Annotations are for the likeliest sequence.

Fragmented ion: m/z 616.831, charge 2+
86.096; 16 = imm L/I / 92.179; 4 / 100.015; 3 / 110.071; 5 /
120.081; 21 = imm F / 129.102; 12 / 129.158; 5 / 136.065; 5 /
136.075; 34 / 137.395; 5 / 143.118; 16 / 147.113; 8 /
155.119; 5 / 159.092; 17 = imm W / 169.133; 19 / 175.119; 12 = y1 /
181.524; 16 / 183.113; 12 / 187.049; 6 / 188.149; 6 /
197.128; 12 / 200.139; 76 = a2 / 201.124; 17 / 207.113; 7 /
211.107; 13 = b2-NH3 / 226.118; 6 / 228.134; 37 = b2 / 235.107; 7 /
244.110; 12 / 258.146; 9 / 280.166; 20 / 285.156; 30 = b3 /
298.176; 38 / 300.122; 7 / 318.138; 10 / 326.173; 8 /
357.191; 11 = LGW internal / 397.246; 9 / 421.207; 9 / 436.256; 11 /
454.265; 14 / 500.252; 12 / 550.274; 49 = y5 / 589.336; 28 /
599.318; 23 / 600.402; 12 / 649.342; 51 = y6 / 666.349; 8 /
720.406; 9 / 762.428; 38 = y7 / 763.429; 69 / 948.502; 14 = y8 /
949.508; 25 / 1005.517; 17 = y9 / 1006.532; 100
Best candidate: NLGWLVGGFNR
Confidence in the match: confident
Mods: none
Theoretical neutral mass: 1231.6462 Da
Matched intensity: 39%
Bonds covered: 6 of 10
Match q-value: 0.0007
Observed mass: 1231.647 Da
Order taken from the database: N1-L2, G7-N10

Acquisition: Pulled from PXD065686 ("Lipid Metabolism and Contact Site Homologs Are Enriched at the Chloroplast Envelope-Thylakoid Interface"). The analysed material came from Lathyrus oleraceus. Conditions of this sample: material: chloroplast membrane fraction; extract: sucrose gradient membrane fraction, in-gel tryptic digest. Proteins were cut into peptides with trypsin. Instrument = Orbitrap Eclipse.